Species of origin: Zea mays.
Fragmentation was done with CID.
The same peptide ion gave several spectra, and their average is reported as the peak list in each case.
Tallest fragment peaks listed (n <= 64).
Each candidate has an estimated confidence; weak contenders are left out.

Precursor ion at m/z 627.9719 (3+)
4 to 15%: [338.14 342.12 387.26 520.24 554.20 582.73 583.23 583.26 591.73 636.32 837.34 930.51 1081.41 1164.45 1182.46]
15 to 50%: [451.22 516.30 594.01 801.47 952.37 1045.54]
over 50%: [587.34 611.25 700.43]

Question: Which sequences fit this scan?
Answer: AHEIC[Carbamidomethyl]PEDETIAEVLR
Chance of being right: 0.99
Close rivals: n/a

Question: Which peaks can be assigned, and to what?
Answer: y3 +VLR at 387.26; y4 +E at 516.30; y5 +A at 587.34; y6 +I at 700.43; y7 +T at 801.47; y8 +E at 930.51; y9 +D at 1045.54; y11++ +PE at 636.32; b3 +AHE at 338.14; b4 +I at 451.22; b5 +C[Carbamidomethyl] at 611.25; b7 +PE at 837.34; b8 +D at 952.37; b9 +E at 1081.41; b10 +T at 1182.46; b10++ at 591.73; b10-H2O at 1164.45; b10-H2O++ at 582.73; a5 at 583.26; int PED at 342.12; b10-H2O++ isotope at 583.23

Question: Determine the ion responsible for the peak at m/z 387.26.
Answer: Assignment for m/z 387.26: y3, i.e. the last 3 residues (VLR), charge 1+.

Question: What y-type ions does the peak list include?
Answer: y3, y4, y5, y6, y7, y8, y9 and y11.

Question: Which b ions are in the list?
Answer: b3, b4, b5, b7, b8, b9 and b10.